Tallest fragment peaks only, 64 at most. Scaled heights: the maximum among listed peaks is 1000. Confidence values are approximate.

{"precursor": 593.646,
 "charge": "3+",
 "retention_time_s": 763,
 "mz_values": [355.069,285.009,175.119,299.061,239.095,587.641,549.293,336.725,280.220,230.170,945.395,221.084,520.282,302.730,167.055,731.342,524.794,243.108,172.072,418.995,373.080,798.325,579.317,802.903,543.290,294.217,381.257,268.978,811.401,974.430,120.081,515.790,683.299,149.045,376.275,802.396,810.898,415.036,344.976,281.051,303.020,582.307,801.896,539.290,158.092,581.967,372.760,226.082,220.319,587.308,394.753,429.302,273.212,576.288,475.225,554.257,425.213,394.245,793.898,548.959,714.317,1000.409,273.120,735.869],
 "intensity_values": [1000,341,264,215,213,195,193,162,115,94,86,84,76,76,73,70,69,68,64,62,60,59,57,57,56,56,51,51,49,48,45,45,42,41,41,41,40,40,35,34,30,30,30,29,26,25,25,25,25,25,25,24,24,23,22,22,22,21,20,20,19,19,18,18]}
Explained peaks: y1-NH3 (158.092) | y1 (175.119) | intact tag (230.170) | y2-NH3 (273.120) | b1^2+ (294.217) | b2-H2O^2+ (394.245) | y4 (475.225) | b4-H2O^2+ (515.790) | b4^2+ (524.794) | prec-H2O^3+ (587.641) | y6-NH3 (714.317) | y6 (731.342) | b9-H2O^2+ (793.898) | b9^2+ (802.903) | y8 (974.430)
Peptide: [+229.1629]-K[+229.1629]W[+31.9898]QDQQGQDR (probable)
PTMs: a TMT 6/10/11-plex tag on the N-terminus, a TMT 6/10/11-plex tag on K1 and dioxidation on W2
Formula: C69[13C]8H121N21[15N]2O25
Theoretical neutral mass: 1777.9113 Da
Intensity explained: 20%
Backbone bonds with an ion: 5 of 9
Precursor neutral mass: 1777.916 Da
Order not fixed by the main ion series: Q3-D4, G7-D9

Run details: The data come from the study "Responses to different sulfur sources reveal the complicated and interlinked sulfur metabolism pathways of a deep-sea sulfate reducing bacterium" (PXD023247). Species of origin: Oceanidesulfovibrio marinus. Sample details: run type: fraction series; strain: CS1; material: cells. enzyme=trypsin. The mass spectrometer used was Q Exactive Plus, with HCD as the fragmentation method.